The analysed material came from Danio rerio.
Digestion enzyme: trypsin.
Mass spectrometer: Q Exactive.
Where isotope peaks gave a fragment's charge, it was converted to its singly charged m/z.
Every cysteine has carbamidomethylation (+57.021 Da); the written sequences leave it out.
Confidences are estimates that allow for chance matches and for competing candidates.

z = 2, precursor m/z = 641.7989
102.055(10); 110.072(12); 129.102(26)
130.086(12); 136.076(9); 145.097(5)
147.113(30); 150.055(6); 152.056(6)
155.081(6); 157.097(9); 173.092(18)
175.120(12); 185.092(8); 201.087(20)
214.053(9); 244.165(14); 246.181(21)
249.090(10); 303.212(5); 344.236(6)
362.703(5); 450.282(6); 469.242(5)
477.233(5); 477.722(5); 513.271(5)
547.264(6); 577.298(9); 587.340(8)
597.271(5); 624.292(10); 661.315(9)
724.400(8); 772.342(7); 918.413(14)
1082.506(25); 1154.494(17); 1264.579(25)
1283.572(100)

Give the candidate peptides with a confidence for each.
AEEGGDHHFRK
Estimated probability: 99%
Next best: none

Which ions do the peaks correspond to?
y(1)+ +K: 147.113
y(2)+ +R: 303.212
y(3)+ +F: 450.282
y(4)+ +H: 587.340
y(5)+ +H: 724.400
y(5)++: 362.703
y(8)++ +GGD: 477.233
y(9)+ +E: 1082.506
b(2)+ +AE: 201.087
y(1)-H2O+: 129.102
y(1)-NH3+: 130.086
y(10)-H2O++: 597.271
a(2)+: 173.092
Imm-E: 102.055
Imm-H: 110.072

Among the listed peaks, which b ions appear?
b2.

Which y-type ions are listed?
y1, y2, y3, y4, y5, y8 and y9.

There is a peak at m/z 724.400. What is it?
The ion at m/z 724.400 is y(5)+, corresponding to the last 5 residues (HHFRK), charge 1+.